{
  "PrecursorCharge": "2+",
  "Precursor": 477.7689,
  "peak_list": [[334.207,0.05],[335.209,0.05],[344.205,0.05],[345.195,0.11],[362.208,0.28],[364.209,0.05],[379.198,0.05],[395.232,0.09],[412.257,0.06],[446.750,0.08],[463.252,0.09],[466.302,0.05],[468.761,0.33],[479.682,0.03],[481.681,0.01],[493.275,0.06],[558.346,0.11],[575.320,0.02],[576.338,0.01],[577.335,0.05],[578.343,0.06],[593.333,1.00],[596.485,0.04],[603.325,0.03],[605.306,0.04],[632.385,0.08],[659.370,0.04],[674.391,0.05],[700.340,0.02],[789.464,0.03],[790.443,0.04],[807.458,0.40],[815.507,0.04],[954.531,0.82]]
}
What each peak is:
- 379.198: y3
- 593.333: y5
- 807.458: y6
- 362.208: b2
- 463.252: b3
- 576.338: b4
- 575.320: y5-H2O
- 789.464: y6-H2O
- 790.443: y6-NH3
- 395.232: y6-H2O 2+
- 334.207: a2
- 468.761: parent-H2O 2+
- 954.531: parent
Assignment: FK(+86.04)TIMTK - strong
Mods: hydroxyisobutyrylation on K2
Molecular formula: C44H75N9O12S
Matched intensity: 74%
Precursor neutral mass: 953.523 Da
Stretches of unproven order: M5-K7

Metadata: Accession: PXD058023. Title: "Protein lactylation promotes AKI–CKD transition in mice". Sample from Mus musculus. Experimental condition: material: kidney. Proteins were cut into peptides with trypsin. Instrument of acquisition: timsTOF Pro. Fragment peaks have been charge-reduced to 1+ wherever their charge could be determined.